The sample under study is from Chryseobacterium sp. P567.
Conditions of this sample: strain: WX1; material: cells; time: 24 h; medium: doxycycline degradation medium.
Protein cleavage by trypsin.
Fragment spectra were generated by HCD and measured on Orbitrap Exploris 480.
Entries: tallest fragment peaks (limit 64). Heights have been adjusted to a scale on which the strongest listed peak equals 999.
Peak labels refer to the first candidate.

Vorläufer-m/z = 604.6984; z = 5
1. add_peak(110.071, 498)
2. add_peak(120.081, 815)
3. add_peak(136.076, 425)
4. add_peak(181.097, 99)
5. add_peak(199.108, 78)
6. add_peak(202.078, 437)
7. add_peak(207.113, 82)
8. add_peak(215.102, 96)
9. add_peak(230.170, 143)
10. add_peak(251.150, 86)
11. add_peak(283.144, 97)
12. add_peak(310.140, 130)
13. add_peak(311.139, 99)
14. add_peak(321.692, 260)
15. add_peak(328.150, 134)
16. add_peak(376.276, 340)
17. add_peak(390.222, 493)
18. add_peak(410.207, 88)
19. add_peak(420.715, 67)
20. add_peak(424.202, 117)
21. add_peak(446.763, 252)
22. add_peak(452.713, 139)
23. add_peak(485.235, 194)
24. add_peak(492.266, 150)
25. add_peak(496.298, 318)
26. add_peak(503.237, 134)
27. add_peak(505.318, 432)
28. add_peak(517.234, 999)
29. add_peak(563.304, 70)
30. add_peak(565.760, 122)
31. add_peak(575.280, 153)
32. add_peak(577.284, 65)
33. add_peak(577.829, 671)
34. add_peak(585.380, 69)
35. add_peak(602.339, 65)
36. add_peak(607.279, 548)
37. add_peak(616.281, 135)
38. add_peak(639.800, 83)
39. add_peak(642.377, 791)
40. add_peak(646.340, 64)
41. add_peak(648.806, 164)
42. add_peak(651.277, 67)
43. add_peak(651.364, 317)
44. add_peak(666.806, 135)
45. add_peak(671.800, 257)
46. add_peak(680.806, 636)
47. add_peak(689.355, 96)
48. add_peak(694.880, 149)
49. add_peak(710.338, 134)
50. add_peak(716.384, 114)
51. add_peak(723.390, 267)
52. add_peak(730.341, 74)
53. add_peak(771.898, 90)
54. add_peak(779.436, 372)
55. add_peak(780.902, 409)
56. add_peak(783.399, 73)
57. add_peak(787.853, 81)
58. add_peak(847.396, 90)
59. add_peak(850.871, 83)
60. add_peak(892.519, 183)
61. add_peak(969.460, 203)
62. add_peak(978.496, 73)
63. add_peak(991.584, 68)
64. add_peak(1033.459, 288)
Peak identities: 376.28 -> y1 | 505.32 -> y2 | 642.38 -> y3 | 321.69 -> y3(2+) | 779.44 -> y4 | 390.22 -> y4(2+) | 892.52 -> y5 | 446.76 -> y5(2+) | 991.58 -> y6 | 496.30 -> y6(2+) | 577.83 -> y7(2+) | 651.36 -> y8(2+) | 694.88 -> y9(2+) | 723.39 -> y10(2+) | 780.90 -> y11(2+) | 563.30 -> b3 | 710.34 -> b4 | 847.40 -> b5 | 424.20 -> b5(2+) | 452.71 -> b6(2+) | 1033.46 -> b7 | 517.23 -> b7(2+) | 565.76 -> b8(2+) | 616.28 -> b9(2+) | 680.81 -> b10(2+) | 730.34 -> b11(2+) | 787.85 -> b12(2+) | 771.90 -> y11-18(2+) | 646.34 -> b4-64 | 783.40 -> b5-64 | 969.46 -> b7-64 | 607.28 -> b9-18(2+) | 671.80 -> b10-18(2+) | 850.87 -> b14-18(2+) | 181.10 -> internal PT-18 | 199.11 -> internal PT | 215.10 -> internal VD | 251.15 -> internal LH | 283.14 -> internal FY-28 | 310.14 -> internal EPT-18 | 311.14 -> internal FY | 328.15 -> internal EPT | 410.21 -> internal FYV | 110.07 -> imm. H | 120.08 -> imm. F | 136.08 -> imm. Y | 230.17 -> tag ion
Top candidate: [+229.1629]-EGFM[+15.9949]HGEPTEVDGSFYVLHHEK[+229.1629] (medium, 70%) or [+229.1629]-EGFM[+15.9949]HGEPTEVDGAYYVLHHEK[+229.1629] (very low, 30%)
Measured neutral mass: 3018.456 Da